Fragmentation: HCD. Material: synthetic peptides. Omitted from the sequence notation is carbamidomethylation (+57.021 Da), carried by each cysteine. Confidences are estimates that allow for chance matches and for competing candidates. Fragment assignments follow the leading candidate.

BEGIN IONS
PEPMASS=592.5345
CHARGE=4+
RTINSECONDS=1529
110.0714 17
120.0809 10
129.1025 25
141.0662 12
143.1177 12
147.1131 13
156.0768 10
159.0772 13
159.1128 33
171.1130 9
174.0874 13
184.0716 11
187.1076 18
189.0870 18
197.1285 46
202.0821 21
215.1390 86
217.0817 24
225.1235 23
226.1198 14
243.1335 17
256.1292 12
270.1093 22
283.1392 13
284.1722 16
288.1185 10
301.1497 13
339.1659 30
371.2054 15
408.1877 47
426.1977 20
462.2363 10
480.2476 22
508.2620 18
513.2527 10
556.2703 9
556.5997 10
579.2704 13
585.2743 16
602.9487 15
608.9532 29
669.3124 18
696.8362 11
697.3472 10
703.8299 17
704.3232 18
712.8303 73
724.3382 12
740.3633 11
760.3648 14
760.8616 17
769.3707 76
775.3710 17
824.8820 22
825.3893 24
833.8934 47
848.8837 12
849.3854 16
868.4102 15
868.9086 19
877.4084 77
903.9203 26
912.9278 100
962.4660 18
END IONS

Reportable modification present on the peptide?
No modifications to list.

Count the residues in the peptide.
It has 21 residues.

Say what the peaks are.
110.0714 (imm. H); 129.1025 (y1-H2O); 141.0662 (int(AS-H2O)); 143.1177 (int(VA-CO)); 147.1131 (y1); 159.0772 (int(AS)); 159.1128 (int(SV-CO)); 171.1130 (int(VA)); 174.0874 (int(NS-CO)); 184.0716 (int(NS-H2O)); 187.1076 (int(SV)); 189.0870 (int(SE-CO)); 202.0821 (int(NS)); 215.1390 (a2); 217.0817 (int(SE)); 225.1235 (b2-H2O); 243.1335 (b2); 270.1093 (int(ASE-H2O)); 283.1392 (int(NSV-H2O)); 284.1722 (y2); 288.1185 (int(ASE)); 301.1497 (int(NSV)); 339.1659 (b3-H2O); 371.2054 (y3); 426.1977 (b4-H2O); 508.2620 (y4); 513.2527 (y13(3+)); 556.2703 (y14(3+)); 556.5997 (y14(3+) iso1); 585.2743 (y15(3+)); 608.9532 (y16(3+)); 669.3124 (y11(2+)); 703.8299 (y12-H2O(2+)); 704.3232 (y12-NH3(2+)); 712.8303 (y12(2+)); 724.3382 (y6); 760.3648 (y13-H2O(2+)); 760.8616 (y13-NH3(2+)); 769.3707 (y13(2+)); 824.8820 (y14-H2O(2+)); 825.3893 (y14-NH3(2+)); 833.8934 (y14(2+)); 868.4102 (y15-H2O(2+)); 868.9086 (y15-H2O(2+) iso1); 877.4084 (y15(2+)); 903.9203 (y16-H2O(2+)); 912.9278 (y16(2+)); 962.4660 (y17(2+))

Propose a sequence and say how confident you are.
ELNSVASELSARQEESEHSHK - 0.99

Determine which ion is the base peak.
Peak at m/z 912.9278, assigned y16(2+): the last 16 residues (ASELSARQEESEHSHK), charge 2+.